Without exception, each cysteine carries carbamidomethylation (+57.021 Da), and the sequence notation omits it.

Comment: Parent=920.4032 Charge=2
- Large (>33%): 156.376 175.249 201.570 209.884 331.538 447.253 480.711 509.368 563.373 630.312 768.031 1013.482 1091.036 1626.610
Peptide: [-17.0265]-QSSSYGPHGYGSGRSSSR (about even, 60%); else something unlisted (about even, 40%)
Observed mass: 1838.792 Da
Matched peaks: 1013.482 = y10

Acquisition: Sample species: Candidatus Nitrosocaldus cavascurensis. Sample details: material: cell membrane fraction; medium: freshwater medium with 1 mM ammonium chloride and 1 mM pyruvate; setting: bioreactor batch culture at 68 °C, pH 7.0; extract: n-dodecyl-beta-D-maltoside solubilized membrane proteins, blue-native PAGE gel bands. The protease used was trypsin. Mass spectrometer: Q Exactive HF. The software merged each recognised isotope cluster into one peak at charge 1.